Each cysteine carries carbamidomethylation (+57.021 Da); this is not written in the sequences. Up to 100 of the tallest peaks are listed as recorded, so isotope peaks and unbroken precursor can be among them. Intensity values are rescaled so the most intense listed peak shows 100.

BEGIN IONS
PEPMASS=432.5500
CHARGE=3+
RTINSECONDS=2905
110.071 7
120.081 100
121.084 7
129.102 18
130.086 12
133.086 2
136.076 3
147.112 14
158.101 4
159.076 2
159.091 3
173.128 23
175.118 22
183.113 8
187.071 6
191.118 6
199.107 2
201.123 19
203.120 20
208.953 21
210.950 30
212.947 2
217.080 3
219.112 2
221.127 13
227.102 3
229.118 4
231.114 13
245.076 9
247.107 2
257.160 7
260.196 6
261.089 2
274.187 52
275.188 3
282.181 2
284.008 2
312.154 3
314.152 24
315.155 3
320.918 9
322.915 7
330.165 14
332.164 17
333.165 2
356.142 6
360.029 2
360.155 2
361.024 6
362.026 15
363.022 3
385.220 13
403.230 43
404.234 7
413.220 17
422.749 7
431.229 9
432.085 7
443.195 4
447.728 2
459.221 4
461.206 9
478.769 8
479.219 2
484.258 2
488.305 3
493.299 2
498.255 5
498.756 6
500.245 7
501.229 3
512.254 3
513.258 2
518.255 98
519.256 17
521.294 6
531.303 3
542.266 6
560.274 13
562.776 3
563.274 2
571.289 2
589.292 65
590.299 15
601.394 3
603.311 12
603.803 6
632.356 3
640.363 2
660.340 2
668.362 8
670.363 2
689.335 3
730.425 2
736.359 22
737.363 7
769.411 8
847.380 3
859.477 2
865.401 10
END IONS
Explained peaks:
* 120.081 = Imm-F
* 121.084 = Imm-F iso1
* 159.076 = int. AD-CO
* 173.128 = int. VT-CO
* 175.118 = y1+
* 183.113 = int. VT-H2O
* 187.071 = int. AD
* 191.118 = int. FA-CO
* 201.123 = int. VT
* 203.120 = a2+
* 217.080 = int. DE-CO
* 219.112 = int. FA
* 229.118 = int. VE
* 231.114 = b2+
* 245.076 = int. DE
* 257.160 = y2-NH3+
* 274.187 = y2+
* 275.188 = y2+ iso1
* 312.154 = int. TVE-H2O
* 314.152 = b3-H2O+
* 315.155 = b3-H2O+ iso1
* 330.165 = int. TVE
* 332.164 = b3+
* 333.165 = b3+ iso1
* 385.220 = y3-H2O+
* 403.230 = y3+
* 404.234 = y3+ iso1
* 413.220 = b4-H2O+
* 500.245 = y4-H2O+
* 501.229 = y4-NH3+
* 518.255 = y4+
* 519.256 = y4+ iso1
* 542.266 = b5-H2O+
* 560.274 = b5+
* 589.292 = y5+
* 590.299 = y5+ iso1
* 689.335 = b6-H2O+
* 736.359 = y6+
* 737.363 = y6+ iso1
* 865.401 = y7+
Assignment: MVTVEFADEVR [0.90]
Molecular formula: C56H90N14O19S
Theoretical neutral mass: 1294.6227 Da
Share of listed intensity explained: 68%
Protein match: Fermitin family homolog 2 (FERMT2, Q96AC1)
Location: 623-633
Organism: Homo sapiens
Order taken from the database: M1-V2

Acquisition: Sampled organism(s): Homo sapiens. Proteins were proteolysed with trypsin. Fragmented by HCD.